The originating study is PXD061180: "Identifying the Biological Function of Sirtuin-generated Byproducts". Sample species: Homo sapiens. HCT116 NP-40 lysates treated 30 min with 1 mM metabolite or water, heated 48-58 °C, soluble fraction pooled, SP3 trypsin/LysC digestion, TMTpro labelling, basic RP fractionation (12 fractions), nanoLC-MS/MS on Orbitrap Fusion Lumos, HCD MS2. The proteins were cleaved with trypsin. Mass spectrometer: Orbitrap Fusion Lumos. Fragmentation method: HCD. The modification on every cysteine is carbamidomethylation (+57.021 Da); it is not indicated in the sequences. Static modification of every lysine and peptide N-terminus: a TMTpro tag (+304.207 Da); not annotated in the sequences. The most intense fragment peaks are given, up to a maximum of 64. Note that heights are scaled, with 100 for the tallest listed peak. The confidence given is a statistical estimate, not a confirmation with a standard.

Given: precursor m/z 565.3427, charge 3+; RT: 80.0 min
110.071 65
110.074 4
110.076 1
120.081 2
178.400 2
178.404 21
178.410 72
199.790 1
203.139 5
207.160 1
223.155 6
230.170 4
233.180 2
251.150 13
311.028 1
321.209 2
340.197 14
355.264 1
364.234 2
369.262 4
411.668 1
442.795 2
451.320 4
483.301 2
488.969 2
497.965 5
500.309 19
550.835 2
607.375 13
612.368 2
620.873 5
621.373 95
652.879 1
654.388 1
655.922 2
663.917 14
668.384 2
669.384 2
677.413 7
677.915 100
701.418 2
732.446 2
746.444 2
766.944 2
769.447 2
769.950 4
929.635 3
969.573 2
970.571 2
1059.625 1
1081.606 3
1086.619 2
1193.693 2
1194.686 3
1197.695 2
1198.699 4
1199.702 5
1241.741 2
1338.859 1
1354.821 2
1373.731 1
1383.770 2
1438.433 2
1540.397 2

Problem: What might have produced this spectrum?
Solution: KFDELLHLA (confidence 98%)

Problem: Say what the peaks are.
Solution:
b6^2: 677.915
b5^2: 621.373
immonium H: 110.071
b3^2: 500.309
y3: 340.197
internal-LH: 251.150
internal-LH-CO: 223.155
y2: 203.139
b1^2: 369.262
b6: 1354.821
internal-LLH: 364.234
b5: 1241.741
b2^2: 442.795
immonium F: 120.081
b7^2: 746.444
b5-H2O^2: 612.368